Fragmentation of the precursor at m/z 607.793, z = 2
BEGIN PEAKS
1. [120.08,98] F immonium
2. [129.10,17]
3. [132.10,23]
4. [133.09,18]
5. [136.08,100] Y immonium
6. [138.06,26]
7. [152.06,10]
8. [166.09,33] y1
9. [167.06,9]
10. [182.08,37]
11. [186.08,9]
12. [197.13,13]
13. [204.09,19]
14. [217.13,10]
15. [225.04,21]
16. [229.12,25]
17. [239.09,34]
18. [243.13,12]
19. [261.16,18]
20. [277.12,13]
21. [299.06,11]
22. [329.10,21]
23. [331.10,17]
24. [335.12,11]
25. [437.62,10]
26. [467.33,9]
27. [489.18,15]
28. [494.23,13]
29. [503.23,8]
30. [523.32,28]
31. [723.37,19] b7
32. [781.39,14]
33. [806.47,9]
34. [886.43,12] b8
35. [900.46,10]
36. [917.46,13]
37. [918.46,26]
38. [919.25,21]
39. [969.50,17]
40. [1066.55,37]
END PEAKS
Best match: TPAEPVQYYF
Confidence in the match: high, 90%
Other possibilities: -
Calculated mass: 1213.5655 Da; Bonds covered: 3 of 9; From protein: Nuclear transcription factor Y subunit gamma (NFYC, Q13952); Location: 137-146

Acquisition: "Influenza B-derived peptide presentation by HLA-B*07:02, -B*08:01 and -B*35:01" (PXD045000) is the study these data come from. Organism(s): Homo sapiens. Sample details: strain: C1R.B*35:01; material: B-lymphoblastoid cells; genotype: transfected with HLA-B*35:01; treatment: uninfected; extract: HLA class I peptides immunopurified with W6/32 antibody; fraction: pool 4. No enzymatic digestion preceded the measurement of these peptides. Acquired on Q Exactive.